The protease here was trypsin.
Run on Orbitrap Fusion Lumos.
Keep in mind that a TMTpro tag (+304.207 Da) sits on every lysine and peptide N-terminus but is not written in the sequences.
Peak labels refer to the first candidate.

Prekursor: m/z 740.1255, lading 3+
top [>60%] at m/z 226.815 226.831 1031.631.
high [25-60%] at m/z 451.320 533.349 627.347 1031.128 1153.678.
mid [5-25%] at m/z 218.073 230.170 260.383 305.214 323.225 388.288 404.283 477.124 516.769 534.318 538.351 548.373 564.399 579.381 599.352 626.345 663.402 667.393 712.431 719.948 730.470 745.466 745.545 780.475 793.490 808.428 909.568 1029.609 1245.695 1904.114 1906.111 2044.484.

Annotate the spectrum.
{"451.320": "y1 +K", "564.399": "y2 +L", "780.475": "y4 +SE", "1153.678": "y7 +PYI", "793.490": "y8^2 +K", "534.318": "b2 +TQ", "533.349": "b4^2 +VK", "663.402": "b6^2 +PY", "719.948": "b7^2 +I", "305.214": "intact tag"}

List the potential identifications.
TQVKPYISELK
Estimated probability: 0.99
Competing matches: none close

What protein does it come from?
Uncharacterized protein (Bd2110, Q6MLA5), residues 156 to 166.

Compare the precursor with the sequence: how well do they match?
Against the calculated m/z of 740.1258, the error is -0.3 ppm.

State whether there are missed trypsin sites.
There are none.

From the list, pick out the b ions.
b2, b4, b6 and b7.